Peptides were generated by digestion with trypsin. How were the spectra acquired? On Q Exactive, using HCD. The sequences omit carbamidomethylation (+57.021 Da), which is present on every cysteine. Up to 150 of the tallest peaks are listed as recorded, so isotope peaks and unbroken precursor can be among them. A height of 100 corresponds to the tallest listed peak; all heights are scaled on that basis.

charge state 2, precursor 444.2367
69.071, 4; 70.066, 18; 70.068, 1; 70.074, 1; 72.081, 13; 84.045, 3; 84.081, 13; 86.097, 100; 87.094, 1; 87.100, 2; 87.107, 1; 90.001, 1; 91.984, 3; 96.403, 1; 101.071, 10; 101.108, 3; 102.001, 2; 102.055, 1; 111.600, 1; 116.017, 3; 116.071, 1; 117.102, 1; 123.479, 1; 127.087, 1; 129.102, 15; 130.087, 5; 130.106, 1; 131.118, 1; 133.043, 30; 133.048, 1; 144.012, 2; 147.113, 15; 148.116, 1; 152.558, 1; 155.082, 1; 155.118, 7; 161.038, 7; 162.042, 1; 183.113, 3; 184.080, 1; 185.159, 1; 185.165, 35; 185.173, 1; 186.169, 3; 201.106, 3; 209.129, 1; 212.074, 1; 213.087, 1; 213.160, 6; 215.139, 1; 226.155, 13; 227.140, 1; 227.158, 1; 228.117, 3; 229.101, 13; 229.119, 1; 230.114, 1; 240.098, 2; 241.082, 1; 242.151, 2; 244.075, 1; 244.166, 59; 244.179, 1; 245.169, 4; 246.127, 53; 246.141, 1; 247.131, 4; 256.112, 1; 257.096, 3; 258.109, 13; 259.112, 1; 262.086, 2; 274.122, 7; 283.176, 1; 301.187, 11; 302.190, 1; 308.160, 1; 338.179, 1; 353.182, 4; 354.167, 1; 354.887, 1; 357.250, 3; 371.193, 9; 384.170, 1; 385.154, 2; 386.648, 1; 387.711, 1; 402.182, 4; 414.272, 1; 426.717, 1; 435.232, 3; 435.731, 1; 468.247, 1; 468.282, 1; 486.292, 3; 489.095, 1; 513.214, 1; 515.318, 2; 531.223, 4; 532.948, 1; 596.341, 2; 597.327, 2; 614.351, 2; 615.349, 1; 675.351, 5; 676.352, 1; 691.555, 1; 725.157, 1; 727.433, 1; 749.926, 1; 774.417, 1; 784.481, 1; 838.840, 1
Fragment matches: {"147.113": "y1 +K", "244.166": "y2 +P", "357.250": "y3 +I", "486.292": "y4 +E", "614.351": "y5 +Q", "727.433": "y6 +L", "274.122": "b2 +CL", "402.182": "b3 +Q", "531.223": "b4 +E", "129.102": "y1-H2O", "130.087": "y1-NH3", "226.155": "y2-H2O", "227.140": "y2-NH3", "468.282": "y4-H2O", "596.341": "y5-H2O", "597.327": "y5-NH3", "256.112": "b2-H2O", "384.170": "b3-H2O", "385.154": "b3-NH3", "513.214": "b4-H2O", "133.043": "a1", "246.127": "a2", "435.232": "p-H2O^2", "230.114": "internal QE-CO", "240.098": "internal QE-H2O", "242.151": "internal LQ", "258.109": "internal QE", "353.182": "internal LQE-H2O", "371.193": "internal LQE", "468.247": "internal QEIP", "70.066": "immonium P", "84.045": "immonium E-H2O", "84.081": "immonium K-NH3", "86.097": "immonium L/I", "101.071": "immonium Q", "101.108": "immonium K", "102.055": "immonium E", "87.100": "immonium L/I+i", "130.106": "y1-H2O+i", "148.116": "y1+i", "227.158": "y2-H2O+i", "245.169": "y2+i", "247.131": "a2+i", "259.112": "internal QE+i", "435.731": "p-H2O^2+i", "615.349": "y5+i"}
Potential peptides:
1. CLQEIPK (99%)
Elemental formula: C38H66N10O12S
Explained intensity: 72%
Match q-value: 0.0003
Order taken from the database: none
Probable co-eluting peptide: IVCTIGPK, 2+, precursor 444.26. Ions: b2 213.160, y3 301.187, y4 414.272, y5 515.318, y6 675.351, y7 774.417